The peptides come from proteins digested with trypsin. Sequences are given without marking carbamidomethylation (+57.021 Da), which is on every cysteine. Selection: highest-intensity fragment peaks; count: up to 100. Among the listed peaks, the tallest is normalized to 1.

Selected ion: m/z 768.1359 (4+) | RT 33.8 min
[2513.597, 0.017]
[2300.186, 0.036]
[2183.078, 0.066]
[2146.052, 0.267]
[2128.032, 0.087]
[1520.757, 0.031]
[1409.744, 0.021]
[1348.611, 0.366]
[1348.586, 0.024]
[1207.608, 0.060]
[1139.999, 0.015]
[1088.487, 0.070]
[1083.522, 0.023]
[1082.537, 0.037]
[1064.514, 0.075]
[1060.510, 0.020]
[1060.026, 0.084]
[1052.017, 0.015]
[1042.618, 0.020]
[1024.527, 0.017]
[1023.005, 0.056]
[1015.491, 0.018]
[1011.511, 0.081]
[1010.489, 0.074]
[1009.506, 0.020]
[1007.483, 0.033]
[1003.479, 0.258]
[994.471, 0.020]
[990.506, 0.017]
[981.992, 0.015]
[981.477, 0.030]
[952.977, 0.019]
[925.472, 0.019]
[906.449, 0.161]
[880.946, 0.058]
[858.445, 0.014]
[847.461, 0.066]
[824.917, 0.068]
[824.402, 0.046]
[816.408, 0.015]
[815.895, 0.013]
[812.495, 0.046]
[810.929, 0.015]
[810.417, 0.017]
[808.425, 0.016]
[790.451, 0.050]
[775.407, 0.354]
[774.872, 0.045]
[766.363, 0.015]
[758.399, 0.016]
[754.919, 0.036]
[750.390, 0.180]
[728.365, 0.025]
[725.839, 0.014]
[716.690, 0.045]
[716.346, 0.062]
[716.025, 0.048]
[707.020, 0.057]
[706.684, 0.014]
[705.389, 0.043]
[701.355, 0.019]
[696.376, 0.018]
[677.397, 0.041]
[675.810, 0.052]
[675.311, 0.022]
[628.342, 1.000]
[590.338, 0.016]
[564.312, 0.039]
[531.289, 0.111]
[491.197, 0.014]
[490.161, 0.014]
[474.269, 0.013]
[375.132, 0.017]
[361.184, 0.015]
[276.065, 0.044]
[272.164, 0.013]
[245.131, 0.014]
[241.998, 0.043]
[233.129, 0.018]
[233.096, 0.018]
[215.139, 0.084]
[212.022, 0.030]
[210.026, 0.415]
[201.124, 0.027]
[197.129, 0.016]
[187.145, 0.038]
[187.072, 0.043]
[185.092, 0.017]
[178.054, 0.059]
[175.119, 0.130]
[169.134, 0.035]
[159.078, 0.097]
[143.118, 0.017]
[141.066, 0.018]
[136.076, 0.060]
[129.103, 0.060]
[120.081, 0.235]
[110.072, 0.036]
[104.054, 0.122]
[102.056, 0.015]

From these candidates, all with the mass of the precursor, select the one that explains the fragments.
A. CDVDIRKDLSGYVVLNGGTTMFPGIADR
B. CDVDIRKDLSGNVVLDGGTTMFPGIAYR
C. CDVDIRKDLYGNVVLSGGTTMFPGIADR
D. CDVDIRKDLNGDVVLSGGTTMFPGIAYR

(C)

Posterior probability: 99%
Marked peaks:
104.054,immonium M
120.081,immonium F
136.076,immonium Y
141.066,GT-H2O internal
159.078,GT internal
175.119,y_1
187.072,AD internal
201.124,LS internal
233.096,TM internal
276.065,b_2
361.184,y_3
375.132,b_3
474.269,y_4
490.161,b_4
531.289,y_5
628.342,y_6
716.346,b_12-H2O 2+
766.363,b_13-NH3 2+
774.872,b_13 2+
775.407,y_7
810.929,y_16 2+
815.895,b_14-NH3 2+
824.402,b_14 2+
880.946,b_15 2+
906.449,y_8
952.977,b_17 2+
981.477,b_18 2+
1007.483,y_9
1023.005,b_19-H2O 2+
1082.537,b_20 2+
1083.522,y_21-NH3 2+
2146.052,b_20-H2O
2183.078,y_21